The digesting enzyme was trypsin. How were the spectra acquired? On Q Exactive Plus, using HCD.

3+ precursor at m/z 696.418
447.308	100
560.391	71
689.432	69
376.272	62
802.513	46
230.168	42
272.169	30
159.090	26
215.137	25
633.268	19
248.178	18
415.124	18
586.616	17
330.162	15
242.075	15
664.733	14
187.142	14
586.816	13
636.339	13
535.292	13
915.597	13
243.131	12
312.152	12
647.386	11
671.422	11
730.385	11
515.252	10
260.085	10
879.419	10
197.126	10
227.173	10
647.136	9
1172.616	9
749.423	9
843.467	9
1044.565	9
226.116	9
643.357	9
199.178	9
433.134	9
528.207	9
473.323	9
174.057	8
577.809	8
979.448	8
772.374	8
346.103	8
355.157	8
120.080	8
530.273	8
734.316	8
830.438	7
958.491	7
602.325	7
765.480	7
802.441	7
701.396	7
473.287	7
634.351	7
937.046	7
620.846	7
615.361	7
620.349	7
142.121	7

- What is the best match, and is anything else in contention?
  1) LTDLDK(tmt)EQLLEIAK(tmt), 99%

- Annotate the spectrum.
  376.272 (y1); 447.308 (y2); 560.391 (y3); 689.432 (y4); 802.513 (y5); 915.597 (y6); 765.480 (y9(2+)); 937.046 (y12(2+)); 215.137 (b2); 330.162 (b3); 1044.565 (b7); 1172.616 (b8); 586.816 (b8(2+)); 643.357 (b9(2+)); 671.422 (y4-H2O); 197.126 (b2-H2O); 312.152 (b3-H2O); 577.809 (b8-H2O(2+)); 634.351 (b9-H2O(2+)); 187.142 (a2); 199.178 (int LL-CO); 227.173 (int LL); 243.131 (int LE); 473.287 (int DK(tmt)); 602.325 (int DK(tmt)E); 615.361 (int K(tmt)EQ); 701.396 (int DLDK(tmt)); 730.385 (int DK(tmt)EQ); 230.168 (intact tag)

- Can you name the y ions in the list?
  y1, y2, y3, y4, y5, y6, y9 and y12.

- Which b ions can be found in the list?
  b2, b3, b7, b8 and b9.

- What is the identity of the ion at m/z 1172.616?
  m/z 1172.616 is assigned as b8, that is, the first 8 residues (LTDLDKEQ), charge 1+.

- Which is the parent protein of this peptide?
  Si:dkey-67c22.2 (sona, A0A8N7UZ56), residues 893 to 906.